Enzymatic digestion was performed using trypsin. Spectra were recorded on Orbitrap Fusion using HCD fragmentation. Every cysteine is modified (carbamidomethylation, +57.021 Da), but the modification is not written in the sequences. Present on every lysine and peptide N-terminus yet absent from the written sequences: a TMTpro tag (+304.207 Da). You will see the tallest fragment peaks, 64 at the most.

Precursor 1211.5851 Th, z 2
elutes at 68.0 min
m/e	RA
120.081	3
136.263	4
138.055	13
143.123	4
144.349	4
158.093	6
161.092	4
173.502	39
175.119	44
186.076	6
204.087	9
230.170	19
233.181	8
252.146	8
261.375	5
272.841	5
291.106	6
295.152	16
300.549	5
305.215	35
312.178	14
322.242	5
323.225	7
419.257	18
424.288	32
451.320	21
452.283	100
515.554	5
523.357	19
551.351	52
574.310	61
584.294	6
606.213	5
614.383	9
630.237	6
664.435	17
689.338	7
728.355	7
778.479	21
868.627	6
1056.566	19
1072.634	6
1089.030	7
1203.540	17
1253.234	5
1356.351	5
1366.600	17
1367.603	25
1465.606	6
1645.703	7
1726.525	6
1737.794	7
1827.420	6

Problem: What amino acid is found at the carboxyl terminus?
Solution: Arginine (R).

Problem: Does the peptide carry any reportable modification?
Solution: No, none.

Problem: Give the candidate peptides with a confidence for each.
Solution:
  FVINYDYPNSSEDYVHR	99%

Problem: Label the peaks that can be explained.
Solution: imm. F = 120.081 | y1-NH3 = 158.093 | y1 = 175.119 | y2-NH3 = 295.152 | cleaved tag = 305.215 | y2 = 312.178 | a1 = 424.288 | b1 = 452.283 | a2 = 523.357 | b2 = 551.351 | y4 = 574.310 | int PNSSED = 630.237 | b3 = 664.435 | y5 = 689.338 | b4 = 778.479 | b6 = 1056.566 | y10 = 1203.540 | y11 = 1366.600 | y11+i = 1367.603

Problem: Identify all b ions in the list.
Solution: b1, b2, b3, b4 and b6.